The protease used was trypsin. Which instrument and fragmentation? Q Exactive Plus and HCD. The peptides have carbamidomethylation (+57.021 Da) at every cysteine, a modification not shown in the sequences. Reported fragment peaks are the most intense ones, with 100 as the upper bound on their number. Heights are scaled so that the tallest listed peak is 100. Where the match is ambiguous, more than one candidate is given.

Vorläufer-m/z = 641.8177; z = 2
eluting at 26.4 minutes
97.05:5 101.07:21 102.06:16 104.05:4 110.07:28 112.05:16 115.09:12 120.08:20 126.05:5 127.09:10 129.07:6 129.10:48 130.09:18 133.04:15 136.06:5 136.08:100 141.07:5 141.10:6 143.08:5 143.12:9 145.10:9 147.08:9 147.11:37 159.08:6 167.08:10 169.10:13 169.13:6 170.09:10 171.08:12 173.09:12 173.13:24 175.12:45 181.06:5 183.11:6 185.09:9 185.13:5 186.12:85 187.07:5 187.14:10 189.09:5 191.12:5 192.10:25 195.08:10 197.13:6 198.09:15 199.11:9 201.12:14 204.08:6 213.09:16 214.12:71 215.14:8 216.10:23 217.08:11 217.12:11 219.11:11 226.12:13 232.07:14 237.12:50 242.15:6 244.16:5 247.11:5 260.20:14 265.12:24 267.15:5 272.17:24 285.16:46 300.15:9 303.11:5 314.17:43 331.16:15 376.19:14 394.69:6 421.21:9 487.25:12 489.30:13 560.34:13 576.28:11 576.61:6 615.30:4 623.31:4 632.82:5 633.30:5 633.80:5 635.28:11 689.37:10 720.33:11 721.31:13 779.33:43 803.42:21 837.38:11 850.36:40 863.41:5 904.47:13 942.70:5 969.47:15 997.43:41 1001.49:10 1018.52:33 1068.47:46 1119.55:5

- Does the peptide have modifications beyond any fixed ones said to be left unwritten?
  No, none.

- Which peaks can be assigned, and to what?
  136.08  Y immonium
237.12  a2
129.10  y1-H2O
147.11  y1
1018.52  y9
265.12  b2
101.07  Q immonium
803.42  y7
130.09  y1-NH3
102.06  E immonium
260.20  y2
904.47  y8
489.30  y4
560.34  y5
1001.49  y9-NH3
689.37  y6
633.80  precursor-NH3^2 M+1
247.11  b2-H2O
632.82  precursor-H2O^2
633.30  precursor-NH3^2
1119.55  y10

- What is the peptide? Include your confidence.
  1. YTNTNEATQLK, 99%

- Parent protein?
  Dynein regulatory complex (GL50803_0016540, A8BXJ7, Giardia intestinalis), residues 111 to 121.

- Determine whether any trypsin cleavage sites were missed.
  There are none.

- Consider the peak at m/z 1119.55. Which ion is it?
  Assignment for m/z 1119.55: y10, i.e. the last 10 residues (TNTNEATQLK), charge 1+.